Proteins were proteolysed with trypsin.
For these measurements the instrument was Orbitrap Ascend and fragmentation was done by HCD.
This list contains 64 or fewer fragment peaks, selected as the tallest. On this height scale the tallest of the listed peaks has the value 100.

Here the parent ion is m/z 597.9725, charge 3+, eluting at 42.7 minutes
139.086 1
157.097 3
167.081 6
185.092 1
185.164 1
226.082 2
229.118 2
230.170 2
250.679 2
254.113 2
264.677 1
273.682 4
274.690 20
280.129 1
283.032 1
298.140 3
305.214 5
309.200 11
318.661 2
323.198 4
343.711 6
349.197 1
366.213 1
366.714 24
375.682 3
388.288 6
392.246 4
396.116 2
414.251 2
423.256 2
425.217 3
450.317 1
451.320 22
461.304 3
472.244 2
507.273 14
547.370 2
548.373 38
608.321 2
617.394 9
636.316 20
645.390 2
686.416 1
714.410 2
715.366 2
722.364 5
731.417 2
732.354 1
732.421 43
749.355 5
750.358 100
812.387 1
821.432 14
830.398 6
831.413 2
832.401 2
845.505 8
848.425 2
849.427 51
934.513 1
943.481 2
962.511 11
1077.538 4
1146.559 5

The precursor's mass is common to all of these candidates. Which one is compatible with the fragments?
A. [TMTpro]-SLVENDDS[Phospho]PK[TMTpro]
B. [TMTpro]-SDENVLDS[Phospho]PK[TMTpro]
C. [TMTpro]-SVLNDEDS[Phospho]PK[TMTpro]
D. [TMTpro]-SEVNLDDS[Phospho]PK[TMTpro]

B

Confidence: very strong, 99%
Annotated peaks: y1 at 451.320, y2 at 548.373, y2++ at 274.690, y3 at 715.366, y4 at 830.398, y5 at 943.481, y5++ at 472.244, b1 at 392.246, b2 at 507.273, b3 at 636.316, b4 at 750.358, b5 at 849.427, b6 at 962.511, b7 at 1077.538, y3-H3PO4 at 617.394, y3-H3PO4++ at 309.200, y4-H3PO4 at 732.421, y4-H2O at 812.387, y4-H3PO4++ at 366.714, y5-H3PO4 at 845.505, y5-H3PO4++ at 423.256, b4-H2O at 732.354, b5-H2O at 831.413, b5-NH3 at 832.401, b8-H3PO4 at 1146.559, a3 at 608.321, a4 at 722.364, a5 at 821.432, a6 at 934.513, int(LD) at 229.118, int(DS[Phospho]) at 283.032, int(LDS[Phospho]) at 396.116, whole tag at 305.214